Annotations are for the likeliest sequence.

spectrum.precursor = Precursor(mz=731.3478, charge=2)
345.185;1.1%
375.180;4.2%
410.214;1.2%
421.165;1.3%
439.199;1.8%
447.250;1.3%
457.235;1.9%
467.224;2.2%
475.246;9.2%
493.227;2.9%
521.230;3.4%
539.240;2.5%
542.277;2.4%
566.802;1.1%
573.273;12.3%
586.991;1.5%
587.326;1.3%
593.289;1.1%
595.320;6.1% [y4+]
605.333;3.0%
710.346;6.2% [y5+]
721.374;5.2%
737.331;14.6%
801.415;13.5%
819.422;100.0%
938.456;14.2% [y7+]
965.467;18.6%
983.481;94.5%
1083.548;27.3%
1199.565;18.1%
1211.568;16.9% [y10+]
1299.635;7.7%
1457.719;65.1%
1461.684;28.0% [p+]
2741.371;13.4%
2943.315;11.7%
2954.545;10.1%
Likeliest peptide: YSSSVVEDYREK
Conf.: 90%
Modifications: none
Chemical formula: C63H96N16O24
Theoretical neutral mass: 1460.6783 Da
Share of listed intensity explained: 14%
Cleavages seen: 4 of 11
Measured neutral mass: 1460.681 Da

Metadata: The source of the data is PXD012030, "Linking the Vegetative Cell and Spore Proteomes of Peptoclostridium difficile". Material from Clostridioides difficile 630 was analysed. The study compares the proteomes of Peptoclostridium difficile vegetative cells and spores. 15N-labelled vegetative cells are mixed with unlabelled spores for relative quantification of proteins shared or specific to each cell form. Sample details: strain: 630; method: 15N metabolic labelling; ZIC-HILIC fractionation; nanoLC FT-ICR MS/MS. Protein cleavage by trypsin.